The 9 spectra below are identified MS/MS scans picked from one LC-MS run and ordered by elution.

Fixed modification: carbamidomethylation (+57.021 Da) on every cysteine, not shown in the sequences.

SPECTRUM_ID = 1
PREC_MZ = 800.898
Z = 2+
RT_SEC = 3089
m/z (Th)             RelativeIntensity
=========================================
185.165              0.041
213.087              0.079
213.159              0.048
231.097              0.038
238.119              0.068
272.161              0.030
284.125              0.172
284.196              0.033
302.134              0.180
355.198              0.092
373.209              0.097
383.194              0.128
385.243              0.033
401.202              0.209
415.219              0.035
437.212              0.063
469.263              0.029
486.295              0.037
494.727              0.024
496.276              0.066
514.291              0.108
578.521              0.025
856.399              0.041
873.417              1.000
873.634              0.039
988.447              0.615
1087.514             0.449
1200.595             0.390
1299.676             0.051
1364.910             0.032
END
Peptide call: ETAVLVDPNNSSAAGR
ID confidence: 90%
Chemical formula: C65H109N21O26 | Intensity explained: 93% | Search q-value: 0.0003 | Precursor neutral mass: 1599.781 Da
Ion assignments: 185.17: internal-VL-CO | 213.09: b2-H2O | 213.16: internal-VL | 231.10: b2 | 272.16: internal-TAV | 284.13: b3-H2O | 284.20: internal-AVL | 302.13: b3 | 373.21: a4 | 383.19: b4-H2O | 385.24: internal-TAVL | 401.20: b4 | 437.21: y9²⁺ | 486.30: a5 | 494.73: y10²⁺ | 496.28: b5-H2O | 514.29: b5 | 856.40: y9-NH3 | 873.42: y9 | 988.45: y10 | 1087.51: y11 | 1200.60: y12 | 1299.68: y13

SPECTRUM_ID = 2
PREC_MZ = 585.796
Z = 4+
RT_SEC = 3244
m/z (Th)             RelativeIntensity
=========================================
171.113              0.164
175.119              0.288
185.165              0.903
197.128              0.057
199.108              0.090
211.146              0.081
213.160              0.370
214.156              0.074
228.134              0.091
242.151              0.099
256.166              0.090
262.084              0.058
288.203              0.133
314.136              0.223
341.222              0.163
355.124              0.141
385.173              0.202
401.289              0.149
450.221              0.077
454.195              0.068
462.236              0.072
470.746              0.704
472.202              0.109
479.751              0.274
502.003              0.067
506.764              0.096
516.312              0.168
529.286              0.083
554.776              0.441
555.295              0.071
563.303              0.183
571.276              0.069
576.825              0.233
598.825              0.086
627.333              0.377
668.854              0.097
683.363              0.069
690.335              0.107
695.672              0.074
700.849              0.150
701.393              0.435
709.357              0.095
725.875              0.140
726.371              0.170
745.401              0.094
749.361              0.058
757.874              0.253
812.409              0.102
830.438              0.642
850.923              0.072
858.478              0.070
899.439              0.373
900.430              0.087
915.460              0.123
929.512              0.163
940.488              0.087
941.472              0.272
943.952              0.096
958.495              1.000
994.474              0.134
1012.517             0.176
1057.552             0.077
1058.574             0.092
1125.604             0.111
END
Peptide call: VGVPTDASVNM(+15.99)GALISEQHRDK
ID confidence: 99%
Chemical formula: C97H162N30O35S | Intensity explained: 33% | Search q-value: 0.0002 | Precursor neutral mass: 2339.155 Da
Ion assignments: 242.15: internal-GAL | 256.17: b3 | 314.14: internal-PTD | 385.17: internal-PTDA | 450.22: y7²⁺ | 472.20: internal-PTDAS | 506.76: y8²⁺ | 555.30: y4 | 563.30: y9²⁺ | 571.28: internal-PTDASV | 598.83: y10²⁺ | 627.33: y11²⁺ | 668.85: y12-CH4SO²⁺ | 683.36: y5 | 695.67: y19³⁺ | 700.85: y12²⁺ | 709.36: b8-H2O | 725.88: y13-CH4SO²⁺ | 726.37: y13-CH4SO²⁺ M+1 | 749.36: y13-NH3²⁺ | 757.87: y13²⁺ | 812.41: y6 | 850.92: y15²⁺ | 899.44: y7 | 940.49: b10 | 943.95: y17²⁺ | 994.47: y18²⁺ | 1012.52: y8 | 1125.60: y9

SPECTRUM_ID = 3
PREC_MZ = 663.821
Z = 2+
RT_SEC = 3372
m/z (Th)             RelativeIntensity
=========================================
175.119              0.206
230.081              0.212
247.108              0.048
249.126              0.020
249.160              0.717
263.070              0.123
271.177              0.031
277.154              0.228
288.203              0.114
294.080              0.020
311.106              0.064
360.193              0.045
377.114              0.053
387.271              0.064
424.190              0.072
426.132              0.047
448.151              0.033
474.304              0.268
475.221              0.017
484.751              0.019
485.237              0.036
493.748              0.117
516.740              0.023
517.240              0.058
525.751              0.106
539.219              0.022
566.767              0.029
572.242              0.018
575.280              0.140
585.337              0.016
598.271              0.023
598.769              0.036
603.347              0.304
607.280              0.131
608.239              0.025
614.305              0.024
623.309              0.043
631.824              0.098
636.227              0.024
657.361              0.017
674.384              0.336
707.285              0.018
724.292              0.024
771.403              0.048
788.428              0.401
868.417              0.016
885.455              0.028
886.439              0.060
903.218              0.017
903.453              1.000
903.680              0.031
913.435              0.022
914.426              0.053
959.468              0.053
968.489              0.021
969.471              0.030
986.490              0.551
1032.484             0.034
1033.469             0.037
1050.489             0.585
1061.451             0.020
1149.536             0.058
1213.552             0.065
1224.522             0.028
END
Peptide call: LYM(+15.99)DNAESVIR
ID confidence: 99%
Chemical formula: C56H91N15O20S | Intensity explained: 87% | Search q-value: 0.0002 | Precursor neutral mass: 1325.627 Da
Ion assignments: 175.12: y1 | 249.16: a2 | 263.07: internal-M(+15.99)D | 271.18: y2-NH3 | 277.15: b2 | 288.20: y2 | 311.11: internal-YM(+15.99) | 360.19: b3-CH4SO | 377.11: internal-M(+15.99)DN | 387.27: y3 | 424.19: b3 | 426.13: internal-YM(+15.99)D | 448.15: internal-M(+15.99)DNA | 474.30: y4 | 475.22: b4-CH4SO | 493.75: y9-CH4SO²⁺ | 516.74: y9-H2O²⁺ | 517.24: y9-NH3²⁺ | 525.75: y9²⁺ | 539.22: b4 | 575.28: y10-CH4SO²⁺ | 585.34: y5-H2O | 598.27: y10-H2O²⁺ | 598.77: y10-NH3²⁺ | 603.35: y5 | 607.28: y10²⁺ | 631.82: p-CH4SO²⁺ | 636.23: b5-NH3 | 657.36: y6-NH3 | 674.38: y6 | 724.29: b6 | 771.40: y7-NH3 | 788.43: y7 | 903.45: y8 | 986.49: y9-CH4SO | 1032.48: y9-H2O | 1033.47: y9-NH3 | 1050.49: y9 | 1213.55: y10

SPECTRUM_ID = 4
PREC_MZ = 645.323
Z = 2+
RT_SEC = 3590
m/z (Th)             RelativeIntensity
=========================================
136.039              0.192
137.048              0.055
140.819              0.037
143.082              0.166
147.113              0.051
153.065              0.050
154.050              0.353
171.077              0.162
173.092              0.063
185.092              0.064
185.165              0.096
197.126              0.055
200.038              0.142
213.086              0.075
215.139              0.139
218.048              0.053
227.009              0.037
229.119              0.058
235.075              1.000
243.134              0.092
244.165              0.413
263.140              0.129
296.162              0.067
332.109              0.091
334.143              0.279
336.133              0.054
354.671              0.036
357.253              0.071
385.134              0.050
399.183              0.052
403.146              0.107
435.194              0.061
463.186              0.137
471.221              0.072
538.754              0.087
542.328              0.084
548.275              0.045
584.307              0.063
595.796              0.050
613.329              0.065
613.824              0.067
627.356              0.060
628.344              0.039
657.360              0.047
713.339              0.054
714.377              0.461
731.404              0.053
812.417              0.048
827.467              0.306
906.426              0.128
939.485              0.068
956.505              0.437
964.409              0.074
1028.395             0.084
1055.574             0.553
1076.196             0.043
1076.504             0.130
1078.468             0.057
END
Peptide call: SM(+15.99)VELGDANLPK
ID confidence: 99%
Chemical formula: C54H92N14O20S | Intensity explained: 59% | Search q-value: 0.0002 | Precursor neutral mass: 1288.631 Da
Ion assignments: 147.11: y1 | 171.08: b2-CH4SO | 215.14: internal-EL-CO | 229.12: internal-VE | 235.08: b2 | 243.13: internal-EL | 244.17: y2 | 334.14: b3 | 357.25: y3 | 435.19: a4 | 463.19: b4 | 542.33: y5 | 613.33: p-CH4SO²⁺ | 657.36: y6 | 714.38: y7 | 827.47: y8 | 939.49: y9-NH3 | 956.51: y9 | 1055.57: y10

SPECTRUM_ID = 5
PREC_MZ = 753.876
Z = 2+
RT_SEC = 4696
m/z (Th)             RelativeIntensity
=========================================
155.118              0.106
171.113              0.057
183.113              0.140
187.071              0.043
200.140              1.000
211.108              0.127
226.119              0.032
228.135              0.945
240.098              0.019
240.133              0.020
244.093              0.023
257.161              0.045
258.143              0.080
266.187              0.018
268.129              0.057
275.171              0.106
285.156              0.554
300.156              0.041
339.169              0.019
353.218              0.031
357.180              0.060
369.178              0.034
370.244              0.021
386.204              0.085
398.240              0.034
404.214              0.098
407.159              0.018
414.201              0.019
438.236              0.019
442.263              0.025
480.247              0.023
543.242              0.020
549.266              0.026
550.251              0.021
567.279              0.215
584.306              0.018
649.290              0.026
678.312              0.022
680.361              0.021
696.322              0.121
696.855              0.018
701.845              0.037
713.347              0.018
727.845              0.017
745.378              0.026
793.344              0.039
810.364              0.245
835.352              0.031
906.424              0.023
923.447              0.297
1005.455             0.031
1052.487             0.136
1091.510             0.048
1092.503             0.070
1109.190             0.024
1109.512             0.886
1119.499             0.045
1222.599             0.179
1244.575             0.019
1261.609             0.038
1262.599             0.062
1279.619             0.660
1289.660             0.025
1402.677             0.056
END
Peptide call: NLGLGELNEYEQK
ID confidence: 99%
Chemical formula: C65H103N17O24 | Intensity explained: 88% | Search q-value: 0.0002 | Precursor neutral mass: 1505.737 Da
Ion assignments: 171.11: internal-LG | 187.07: internal-GE | 200.14: a2 | 211.11: b2-NH3 | 228.14: b2 | 244.09: internal-NE | 257.16: a3 | 258.14: y2-NH3 | 268.13: b3-NH3 | 275.17: y2 | 285.16: b3 | 300.16: internal-LGE | 339.17: internal-ELN-H2O | 357.18: internal-ELN | 370.24: a4 | 386.20: y3-H2O | 398.24: b4 | 404.21: y3 | 407.16: internal-NEY | 414.20: internal-GELN | 438.24: b5-NH3 | 549.27: y4-H2O | 550.25: y4-NH3 | 567.28: y4 | 584.31: b6 | 678.31: y5-H2O | 680.36: b7-NH3 | 696.32: y5 | 696.86: y12²⁺ | 793.34: y6-NH3 | 810.36: y6 | 906.42: y7-NH3 | 923.45: y7 | 1052.49: y8 | 1091.51: y9-H2O | 1109.51: y9 | 1222.60: y10 | 1261.61: y11-H2O | 1262.60: y11-NH3 | 1279.62: y11

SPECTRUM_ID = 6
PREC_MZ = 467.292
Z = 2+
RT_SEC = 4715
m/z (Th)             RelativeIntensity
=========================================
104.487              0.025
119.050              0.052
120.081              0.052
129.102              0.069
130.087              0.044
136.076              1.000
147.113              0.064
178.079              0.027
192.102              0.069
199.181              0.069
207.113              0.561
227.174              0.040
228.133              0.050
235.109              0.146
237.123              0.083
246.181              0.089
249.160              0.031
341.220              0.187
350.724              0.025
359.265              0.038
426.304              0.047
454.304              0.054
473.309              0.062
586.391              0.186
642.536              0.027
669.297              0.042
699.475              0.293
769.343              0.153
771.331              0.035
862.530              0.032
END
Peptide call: AYLLNIVK
ID confidence: 90%
Next best: AYILNLVK (confidence 10%)
Chemical formula: C45H76N10O11 | Intensity explained: 82% | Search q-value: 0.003 | Precursor neutral mass: 932.569 Da
Ion assignments for the first candidate: 129.10: y1-H2O | 130.09: y1-NH3 | 136.08: Imm-Y | 147.11: y1 | 199.18: internal-LL-CO | 207.11: a2 | 227.17: internal-LL | 228.13: internal-LN | 235.11: b2 | 246.18: y2 | 341.22: internal-LLN | 359.27: y3 | 454.30: internal-LLNI | 473.31: y4 | 586.39: y5 | 699.48: y6 | 862.53: y7

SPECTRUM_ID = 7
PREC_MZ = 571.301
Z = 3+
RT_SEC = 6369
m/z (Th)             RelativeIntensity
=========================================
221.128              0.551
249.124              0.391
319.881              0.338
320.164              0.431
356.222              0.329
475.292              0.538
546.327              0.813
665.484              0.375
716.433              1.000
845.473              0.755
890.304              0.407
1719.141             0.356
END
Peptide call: TFAVYDGIEGLAAGSIK
ID confidence: 90%
Chemical formula: C78H122N18O25 | Intensity explained: 71% | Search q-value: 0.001 | Precursor neutral mass: 1710.881 Da
Ion assignments: 221.13: a2 | 249.12: b2 | 320.16: b3 | 475.29: y5 | 546.33: y6 | 716.43: y8 | 845.47: y9

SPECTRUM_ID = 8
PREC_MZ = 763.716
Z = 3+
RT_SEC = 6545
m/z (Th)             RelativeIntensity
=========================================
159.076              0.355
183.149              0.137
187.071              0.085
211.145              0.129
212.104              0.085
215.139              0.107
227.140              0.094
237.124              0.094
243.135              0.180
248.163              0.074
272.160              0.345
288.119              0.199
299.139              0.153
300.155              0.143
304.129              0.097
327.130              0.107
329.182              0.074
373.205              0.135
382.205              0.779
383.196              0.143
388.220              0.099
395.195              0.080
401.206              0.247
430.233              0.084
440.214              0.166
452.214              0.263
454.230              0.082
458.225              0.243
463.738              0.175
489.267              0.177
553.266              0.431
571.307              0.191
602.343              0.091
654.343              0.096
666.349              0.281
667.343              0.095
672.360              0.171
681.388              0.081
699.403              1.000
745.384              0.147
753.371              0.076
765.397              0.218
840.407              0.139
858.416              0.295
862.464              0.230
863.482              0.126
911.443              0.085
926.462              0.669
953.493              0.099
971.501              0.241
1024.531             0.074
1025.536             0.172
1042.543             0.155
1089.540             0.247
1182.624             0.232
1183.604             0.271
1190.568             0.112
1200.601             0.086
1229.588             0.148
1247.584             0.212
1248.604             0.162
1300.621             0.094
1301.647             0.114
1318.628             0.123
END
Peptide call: SALEGLTGELAGTYYPLTGM(+15.99)TK
ID confidence: 99%
Chemical formula: C101H161N23O35S | Intensity explained: 83% | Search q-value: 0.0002 | Precursor neutral mass: 2288.126 Da
Ion assignments: 159.08: b2 | 183.15: internal-PL-CO | 187.07: internal-EG | 211.15: internal-PL | 215.14: internal-LT | 243.14: internal-LE | 248.16: y2 | 272.16: b3 | 288.12: internal-TGE | 300.16: internal-LEG | 329.18: internal-GLTG | 373.21: y7-H2O²⁺ | 382.21: y7²⁺ | 383.20: b4-H2O | 388.22: y4-CH4SO | 395.20: y3 | 401.21: b4 | 440.21: b5-H2O | 452.21: y4 | 458.23: b5 | 463.74: y8²⁺ | 489.27: y5-CH4SO | 553.27: y5 | 571.31: b6 | 654.34: b7-H2O | 666.35: y6 | 672.36: b7 | 699.40: y7-CH4SO | 745.38: y7-H2O | 840.41: b9-H2O | 858.42: b9 | 862.46: y8-CH4SO | 926.46: y8 | 953.49: b10-H2O | 971.50: b10 | 1024.53: b11-H2O | 1025.54: y9-CH4SO | 1042.54: b11 | 1089.54: y9 | 1183.60: y11-CH4SO | 1190.57: y10 | 1200.60: b13 | 1229.59: y11-H2O | 1247.58: y11 | 1300.62: y12-H2O | 1318.63: y12

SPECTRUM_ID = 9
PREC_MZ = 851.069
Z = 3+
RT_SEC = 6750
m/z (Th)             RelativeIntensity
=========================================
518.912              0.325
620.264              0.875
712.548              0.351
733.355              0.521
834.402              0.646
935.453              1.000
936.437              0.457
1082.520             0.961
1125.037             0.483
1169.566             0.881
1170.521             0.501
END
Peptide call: TAASQLFFTDAQTSFTTLDDQSR
ID confidence: 90%
Chemical formula: C110H167N29O41 | Intensity explained: 70% | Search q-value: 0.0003 | Precursor neutral mass: 2550.185 Da
Ion assignments: 620.26: y5 | 733.36: y6 | 834.40: y7 | 935.45: y8 | 1082.52: b10 | 1169.57: y10

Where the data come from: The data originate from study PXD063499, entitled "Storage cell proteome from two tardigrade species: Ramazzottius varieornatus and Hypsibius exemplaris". Organisms in this study: Ramazzottius varieornatus and Hypsibius exemplaris. Conditions of this sample: material: storage cells; treatment: starved 48 h. Protein cleavage by trypsin. Run on Orbitrap Exploris 480, fragmented with HCD.